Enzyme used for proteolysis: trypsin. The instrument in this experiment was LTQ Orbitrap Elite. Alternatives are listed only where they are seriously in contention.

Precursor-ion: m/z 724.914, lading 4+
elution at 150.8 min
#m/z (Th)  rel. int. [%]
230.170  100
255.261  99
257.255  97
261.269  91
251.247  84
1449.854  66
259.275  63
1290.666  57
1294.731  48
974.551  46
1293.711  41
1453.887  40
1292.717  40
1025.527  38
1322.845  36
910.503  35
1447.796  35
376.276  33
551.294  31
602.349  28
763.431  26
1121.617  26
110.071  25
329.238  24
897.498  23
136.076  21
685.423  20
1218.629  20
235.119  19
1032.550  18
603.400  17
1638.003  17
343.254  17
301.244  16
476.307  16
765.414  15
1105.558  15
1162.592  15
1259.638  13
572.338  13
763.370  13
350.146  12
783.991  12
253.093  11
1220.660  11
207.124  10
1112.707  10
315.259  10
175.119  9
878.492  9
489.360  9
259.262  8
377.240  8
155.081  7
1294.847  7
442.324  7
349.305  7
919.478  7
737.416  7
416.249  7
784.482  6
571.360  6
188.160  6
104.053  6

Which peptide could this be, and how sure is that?
(+229.16)-LVEK(+229.16)PSPLMLAPHDFC(+57.02)NIK(+229.16)
Confidence: secure

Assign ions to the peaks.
[(104.05, "imm(M)"), (110.07, "imm(H)"), (230.17, "intact tag"), (315.26, "a1"), (343.25, "b1"), (350.15, "int PHD"), (376.28, "y1"), (442.32, "b2"), (489.36, "y2"), (571.36, "b3"), (603.40, "y3"), (763.43, "y4"), (765.41, "b16+++"), (783.99, "b10++"), (910.50, "y5"), (1025.53, "y6"), (1112.71, "b6"), (1162.59, "y7"), (1259.64, "y8"), (1294.85, "a8"), (1322.85, "b8"), (1453.89, "b9"), (1638.00, "b11")]

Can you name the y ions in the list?
y1, y2, y3, y4, y5, y6, y7 and y8.

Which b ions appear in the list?
b1, b2, b3, b6, b8, b9, b10, b11 and b16.